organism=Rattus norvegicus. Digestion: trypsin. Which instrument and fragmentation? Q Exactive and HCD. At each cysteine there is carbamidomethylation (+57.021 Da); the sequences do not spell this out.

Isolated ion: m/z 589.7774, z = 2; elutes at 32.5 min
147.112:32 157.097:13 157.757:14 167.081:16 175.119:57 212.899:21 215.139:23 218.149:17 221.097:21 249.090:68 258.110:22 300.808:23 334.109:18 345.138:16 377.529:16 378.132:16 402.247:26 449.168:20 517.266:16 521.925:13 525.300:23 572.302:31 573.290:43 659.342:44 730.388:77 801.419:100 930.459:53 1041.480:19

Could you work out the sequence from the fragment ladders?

Charge 2+ and m/z 589.7774 put the neutral mass of the precursor at 1177.540 Da.

The y ions, taken from the C-terminus, build up from water plus a proton (19.018):
y1 175.119: +156.101 = R
y3 402.247: +227.128 = possibly A + R, or L/I + N, or Q + V
y4 517.266: +115.019 = D
y6 659.342: +142.076 = a mass that would fit A + A
y7 730.388: +71.046 = A
y8 801.419: +71.031 = A
y9 930.459: +129.040 = E
Subtract the last y ion from the whole peptide (MH+): 248.09 = possibly M(+15.99) + T

b ladder, read from the N-terminal end, beginning with a proton (1.007):
b2 249.090: +248.083 = possibly M(+15.99) + T
b3 378.132: +129.042 = E
b4 449.168: +71.036 = A

Sequence with mass gaps: {248.083}EAA{142.076}D{227.128}R.

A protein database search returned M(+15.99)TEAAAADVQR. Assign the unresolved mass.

The gap of 248.083 is M(+15.99)T, calculated 248.083.
The gap of 142.076 is AA, calculated 142.074.
The gap of 227.128 is VQ, calculated 227.127.
Peptide mass: 1177.540 Da (calculated).

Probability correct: 99%
Peak assignments: [(175.119, "y(1)"), (221.097, "a(2)"), (249.090, "b(2)"), (258.110, "AAD internal"), (378.132, "b(3)"), (402.247, "y(3)"), (449.168, "b(4)"), (517.266, "y(4)"), (659.342, "y(6)"), (730.388, "y(7)"), (801.419, "y(8)"), (930.459, "y(9)")]